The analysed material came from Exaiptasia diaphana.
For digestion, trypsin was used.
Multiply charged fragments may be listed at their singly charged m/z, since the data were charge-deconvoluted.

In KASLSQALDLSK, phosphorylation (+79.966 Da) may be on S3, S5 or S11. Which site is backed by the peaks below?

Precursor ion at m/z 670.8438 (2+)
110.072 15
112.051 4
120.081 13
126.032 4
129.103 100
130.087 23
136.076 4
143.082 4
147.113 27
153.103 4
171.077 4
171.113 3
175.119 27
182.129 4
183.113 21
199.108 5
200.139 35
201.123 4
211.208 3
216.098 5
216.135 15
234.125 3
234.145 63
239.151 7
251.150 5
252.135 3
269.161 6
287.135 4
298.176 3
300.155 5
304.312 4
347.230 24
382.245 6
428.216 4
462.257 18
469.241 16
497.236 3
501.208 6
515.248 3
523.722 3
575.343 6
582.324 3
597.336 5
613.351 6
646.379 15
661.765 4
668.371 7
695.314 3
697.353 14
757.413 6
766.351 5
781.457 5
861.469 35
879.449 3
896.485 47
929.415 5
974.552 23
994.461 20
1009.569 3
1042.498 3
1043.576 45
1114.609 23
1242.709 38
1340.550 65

The observation of y8 at 861.469 and y9 at 974.552 is consistent with S3 and inconsistent with S5. The ions y2 at 234.145, y3 at 347.230 and y8 at 861.469 fit S3 and not S11. The modified site is S3, giving KAS[Phospho]LSQALDLSK.

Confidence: 99%
Interpreted peaks: 129.103 = y1-H2O | 130.087 = y1-NH3 | 147.113 = y1 | 182.129 = b2-H2O | 183.113 = b2-NH3 | 200.139 = b2 | 201.123 = internal LS | 216.098 = internal SQ | 216.135 = y2-H2O | 234.145 = y2 | 269.161 = b3-H3PO4 | 287.135 = internal SQA | 300.155 = internal ALD | 347.230 = y3 | 382.245 = b4-H3PO4 | 428.216 = internal QALD | 462.257 = y4 | 575.343 = y5 | 597.336 = b6-H3PO4 | 646.379 = y6 | 668.371 = b7-H3PO4 | 695.314 = b6 | 757.413 = y7-NH3 | 766.351 = b7 | 781.457 = b8-H3PO4 | 861.469 = y8 | 896.485 = b9-H3PO4 | 974.552 = y9 | 994.461 = b9 | 1009.569 = b10-H3PO4 | 1043.576 = y10-H3PO4 | 1114.609 = y11-H3PO4